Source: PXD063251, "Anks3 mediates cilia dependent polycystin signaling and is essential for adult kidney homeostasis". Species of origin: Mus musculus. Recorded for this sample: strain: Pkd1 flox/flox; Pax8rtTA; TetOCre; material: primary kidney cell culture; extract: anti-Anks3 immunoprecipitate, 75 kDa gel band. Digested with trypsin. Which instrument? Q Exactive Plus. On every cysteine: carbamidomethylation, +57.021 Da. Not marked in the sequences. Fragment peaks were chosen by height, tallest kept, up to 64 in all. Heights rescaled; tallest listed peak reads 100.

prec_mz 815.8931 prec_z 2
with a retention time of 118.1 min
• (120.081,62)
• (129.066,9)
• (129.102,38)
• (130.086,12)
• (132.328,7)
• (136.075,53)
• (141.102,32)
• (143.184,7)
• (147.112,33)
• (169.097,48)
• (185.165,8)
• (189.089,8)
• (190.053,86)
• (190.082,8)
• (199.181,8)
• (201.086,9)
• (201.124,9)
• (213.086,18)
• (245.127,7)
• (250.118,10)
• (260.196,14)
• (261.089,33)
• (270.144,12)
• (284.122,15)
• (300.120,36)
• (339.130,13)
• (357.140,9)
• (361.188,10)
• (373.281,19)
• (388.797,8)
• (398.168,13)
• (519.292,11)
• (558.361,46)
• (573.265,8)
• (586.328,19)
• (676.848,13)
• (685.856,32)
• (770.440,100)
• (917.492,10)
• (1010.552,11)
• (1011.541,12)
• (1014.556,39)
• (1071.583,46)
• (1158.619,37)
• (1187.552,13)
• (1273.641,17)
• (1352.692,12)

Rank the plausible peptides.
[+42.0106]-M[+15.9949]APDSGPFPDGQLLK
P(correct): 99%
Runners-up: n/a

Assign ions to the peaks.
| m/z | ion |
|---|---|
| 120.081 | imm F |
| 129.102 | y1-H2O |
| 130.086 | y1-NH3 |
| 141.102 | int AP-CO |
| 147.112 | y1 |
| 169.097 | int AP |
| 190.053 | b1 |
| 213.086 | int PD |
| 245.127 | int PF |
| 260.196 | y2 |
| 261.089 | b2 |
| 284.122 | int APD |
| 300.120 | int PDS |
| 357.140 | int PDSG |
| 373.281 | y3 |
| 398.168 | int PDGQ |
| 558.361 | y5 |
| 676.848 | y13-H2O^2+ |
| 685.856 | y13^2+ |
| 770.440 | y7 |
| 1014.556 | y9 |
| 1071.583 | y10 |
| 1158.619 | y11 |
| 1273.641 | y12 |
| 1352.692 | y13-H2O |

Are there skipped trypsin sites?
Missed cleavages: none.

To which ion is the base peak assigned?
Ion: y7. m/z: 770.440. Corresponds to the last 7 residues (PDGQLLK), charge 1+.

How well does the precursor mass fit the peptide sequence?
The calculated m/z is 815.8927, so the error is +0.5 ppm.